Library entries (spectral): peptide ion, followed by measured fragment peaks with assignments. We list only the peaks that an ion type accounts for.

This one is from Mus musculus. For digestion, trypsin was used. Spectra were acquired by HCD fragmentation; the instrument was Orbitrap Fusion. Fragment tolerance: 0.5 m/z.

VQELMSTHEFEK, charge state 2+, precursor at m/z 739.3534
129.02 = 8405 y1-H2O, 147.07 = 7174 y1,
228.17 = 9733 b2, 276.15 = 2256 y2,
357.06 = 8807 b3, 470.15 = 1786 b4,
552.33 = 1629 y4 or y9-H2O++, 689.37 = 3384 y5,
877.26 = 6281 y7, 878.33 = 2566 y7 M+1,
898.37 = 2234 a8, 1008.35 = 9109 y8,
1009.37 = 3225 y8 M+1, 1121.45 = 7286 y9,
1122.41 = 2851 y9 M+1, 1250.47 = 9999 y10,
1251.56 = 6708 y10 M+1, 1331.61 = 2360 b11,
1332.56 = 1924 b11 M+1
Confidence: very strong, 99%